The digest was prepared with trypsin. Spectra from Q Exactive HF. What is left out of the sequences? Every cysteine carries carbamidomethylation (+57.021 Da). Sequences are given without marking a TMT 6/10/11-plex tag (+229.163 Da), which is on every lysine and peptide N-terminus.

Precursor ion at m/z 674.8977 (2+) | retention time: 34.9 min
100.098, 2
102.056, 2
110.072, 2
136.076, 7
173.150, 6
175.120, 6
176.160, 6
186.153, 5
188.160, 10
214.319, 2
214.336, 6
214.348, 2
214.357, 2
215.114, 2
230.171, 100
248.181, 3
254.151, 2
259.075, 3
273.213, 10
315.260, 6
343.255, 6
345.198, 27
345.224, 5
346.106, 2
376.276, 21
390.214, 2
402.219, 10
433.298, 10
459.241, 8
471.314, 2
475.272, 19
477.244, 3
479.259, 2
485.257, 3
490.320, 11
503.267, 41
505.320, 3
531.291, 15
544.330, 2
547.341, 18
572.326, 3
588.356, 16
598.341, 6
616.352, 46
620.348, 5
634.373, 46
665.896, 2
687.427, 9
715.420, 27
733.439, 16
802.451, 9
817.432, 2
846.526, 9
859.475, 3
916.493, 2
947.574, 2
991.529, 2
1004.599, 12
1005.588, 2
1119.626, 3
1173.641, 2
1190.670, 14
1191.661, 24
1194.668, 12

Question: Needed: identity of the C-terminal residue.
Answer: That is lysine (K).

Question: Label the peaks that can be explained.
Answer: 376.276 (y1 +K), 433.298 (y2 +G), 490.320 (y3 +G), 547.341 (y4 +G), 634.373 (y5 +S), 733.439 (y6 +V), 846.526 (y7 +L), 947.574 (y8 +T), 1004.599 (y9 +G), 345.198 (b1 +D), 402.219 (b2 +G), 503.267 (b3 +T), 616.352 (b4 +L), 715.420 (b5 +V), 802.451 (b6 +S), 859.475 (b7 +G), 916.493 (b8 +G), 485.257 (b3-18), 598.341 (b4-18), 475.272 (a3), 588.356 (a4), 687.427 (a5), 665.896 (precursor-18(2+)), 230.171 (intact tag)

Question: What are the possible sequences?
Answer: DGTLVSGGGK
Certainty: very high
Alternatives: none close